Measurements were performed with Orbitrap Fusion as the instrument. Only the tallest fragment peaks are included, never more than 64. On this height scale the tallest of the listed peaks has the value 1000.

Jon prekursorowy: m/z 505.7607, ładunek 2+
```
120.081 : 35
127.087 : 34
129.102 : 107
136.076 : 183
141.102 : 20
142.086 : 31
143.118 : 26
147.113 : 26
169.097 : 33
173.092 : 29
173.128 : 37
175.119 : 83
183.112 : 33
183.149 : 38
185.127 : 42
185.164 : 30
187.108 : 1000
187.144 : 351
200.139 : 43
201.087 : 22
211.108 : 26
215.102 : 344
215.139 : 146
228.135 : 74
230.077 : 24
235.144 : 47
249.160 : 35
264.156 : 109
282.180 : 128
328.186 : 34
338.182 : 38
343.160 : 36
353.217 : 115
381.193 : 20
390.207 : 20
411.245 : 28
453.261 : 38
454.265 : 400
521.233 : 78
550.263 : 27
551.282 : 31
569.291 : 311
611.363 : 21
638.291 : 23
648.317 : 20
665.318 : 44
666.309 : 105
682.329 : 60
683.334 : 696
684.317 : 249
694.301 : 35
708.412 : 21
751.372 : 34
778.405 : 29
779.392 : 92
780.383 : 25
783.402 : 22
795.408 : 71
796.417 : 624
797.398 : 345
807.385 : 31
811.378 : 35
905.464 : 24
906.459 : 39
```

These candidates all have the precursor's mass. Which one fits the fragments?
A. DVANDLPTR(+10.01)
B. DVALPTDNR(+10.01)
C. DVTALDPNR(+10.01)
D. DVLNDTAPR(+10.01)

The answer is D, DVLNDTAPR(+10.01). The b and y ions that match come to 4 for A, 3 for B, 3 for C and 9 for D.

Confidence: 99%
Fragment ions: y1 = 185.13 | y2 = 282.18 | y3 = 353.22 | y4 = 454.27 | y5 = 569.29 | y6 = 683.33 | y7 = 796.42 | b2 = 215.10 | b3 = 328.19 | y5-H2O = 551.28 | y6-H2O = 665.32 | y6-NH3 = 666.31 | y7-H2O = 778.41 | y7-NH3 = 779.39 | a2 = 187.11 | int(AP-CO) = 141.10 | int(AP) = 169.10 | int(TA) = 173.09 | int(LN-CO) = 200.14 | int(LN) = 228.14 | int(ND) = 230.08 | int(LND) = 343.16 | y7-NH3 isotope = 780.38